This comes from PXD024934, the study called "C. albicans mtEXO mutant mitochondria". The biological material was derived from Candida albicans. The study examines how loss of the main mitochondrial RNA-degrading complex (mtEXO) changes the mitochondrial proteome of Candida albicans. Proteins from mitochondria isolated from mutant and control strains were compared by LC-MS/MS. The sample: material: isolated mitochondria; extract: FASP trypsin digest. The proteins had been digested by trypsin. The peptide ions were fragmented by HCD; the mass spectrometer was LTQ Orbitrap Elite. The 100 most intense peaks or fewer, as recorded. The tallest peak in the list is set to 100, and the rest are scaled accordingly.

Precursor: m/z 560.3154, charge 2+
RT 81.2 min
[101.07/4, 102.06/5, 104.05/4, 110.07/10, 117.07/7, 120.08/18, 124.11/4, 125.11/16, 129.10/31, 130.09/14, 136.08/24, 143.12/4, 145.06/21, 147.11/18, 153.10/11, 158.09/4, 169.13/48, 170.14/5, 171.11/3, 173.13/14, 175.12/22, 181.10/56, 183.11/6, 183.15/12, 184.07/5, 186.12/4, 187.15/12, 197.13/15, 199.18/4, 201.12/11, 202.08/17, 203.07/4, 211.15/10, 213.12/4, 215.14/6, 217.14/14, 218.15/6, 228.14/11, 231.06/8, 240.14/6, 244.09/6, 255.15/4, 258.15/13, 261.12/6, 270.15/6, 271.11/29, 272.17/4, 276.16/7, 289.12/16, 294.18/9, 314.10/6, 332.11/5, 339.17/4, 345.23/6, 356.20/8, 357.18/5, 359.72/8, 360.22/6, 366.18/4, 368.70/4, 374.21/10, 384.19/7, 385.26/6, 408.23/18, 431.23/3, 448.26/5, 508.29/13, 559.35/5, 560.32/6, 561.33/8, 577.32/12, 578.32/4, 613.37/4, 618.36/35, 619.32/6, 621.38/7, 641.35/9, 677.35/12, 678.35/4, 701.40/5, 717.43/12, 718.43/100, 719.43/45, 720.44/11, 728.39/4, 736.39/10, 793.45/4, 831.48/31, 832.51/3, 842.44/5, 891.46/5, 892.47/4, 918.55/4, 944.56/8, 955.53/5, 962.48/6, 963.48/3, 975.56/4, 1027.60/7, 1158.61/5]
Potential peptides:
1. SGGSLPLYGLR	0.99
Chemical formula: C50H82N14O15; Calculated monoisotopic mass: 1118.6084 Da; Error: +7.0 ppm; Matched intensity: 37%; Bonds covered: 8 of 10; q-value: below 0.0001; From protein: Vacuolar protein sorting-associated protein (VPS13, A0A1D8PMH5)
Fragment assignments: 718.43 is y6; 719.43 is y6 isotope; 271.11 is b4-H2O; 136.08 is imm Y; 175.12 is y1; 145.06 is b2; 202.08 is b3; 289.12 is b4; 508.29 is y4; 258.15 is int GSL; 720.44 is y6 2nd isotope; 374.21 is int PLY; 359.72 is y6^2+; 117.07 is a2; 621.38 is y5; 384.19 is b5-H2O; 560.32 is precursor^2+; 240.14 is int GSL-H2O; 261.12 is a4; 345.23 is y3; 360.22 is y6^2+ isotope; 701.40 is y6-NH3; 184.07 is b3-H2O; 975.56 is y9; 158.09 is y1-NH3; 918.55 is y8; 431.23 is int PLYG